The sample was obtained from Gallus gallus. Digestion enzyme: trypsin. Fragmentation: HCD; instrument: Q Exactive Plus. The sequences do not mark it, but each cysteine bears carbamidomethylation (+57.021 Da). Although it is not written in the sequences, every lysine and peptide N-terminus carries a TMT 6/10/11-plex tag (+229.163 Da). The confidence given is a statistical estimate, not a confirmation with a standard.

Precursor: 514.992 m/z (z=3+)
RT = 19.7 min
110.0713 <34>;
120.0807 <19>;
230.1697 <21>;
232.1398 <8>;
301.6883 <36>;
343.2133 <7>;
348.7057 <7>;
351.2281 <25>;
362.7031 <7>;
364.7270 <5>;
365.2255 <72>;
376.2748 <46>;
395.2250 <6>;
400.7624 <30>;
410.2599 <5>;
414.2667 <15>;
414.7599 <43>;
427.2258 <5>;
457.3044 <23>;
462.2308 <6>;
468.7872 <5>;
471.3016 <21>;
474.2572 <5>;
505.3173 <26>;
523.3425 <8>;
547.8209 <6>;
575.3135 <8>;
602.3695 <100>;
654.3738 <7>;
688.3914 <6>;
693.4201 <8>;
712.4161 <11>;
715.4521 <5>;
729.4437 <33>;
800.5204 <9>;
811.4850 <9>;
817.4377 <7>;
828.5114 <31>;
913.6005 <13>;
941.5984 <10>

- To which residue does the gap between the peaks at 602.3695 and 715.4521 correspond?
  Subtraction gives 113.0826, which matches the residue mass of leucine or isoleucine (L/I) (113.0841).

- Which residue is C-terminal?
  K, that is, lysine.

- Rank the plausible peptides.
  RITEVIPEK
Certainty: confident

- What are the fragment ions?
  602.3695,y3
365.2255,b4^2+
376.2748,y1
414.7599,b5^2+
301.6883,y3^2+
729.4437,b4
828.5114,b5
505.3173,y2
471.3016,b6^2+
230.1697,tag ion
913.6005,a6
712.4161,b4-NH3
941.5984,b6
800.5204,a5
811.4850,b5-NH3
715.4521,y4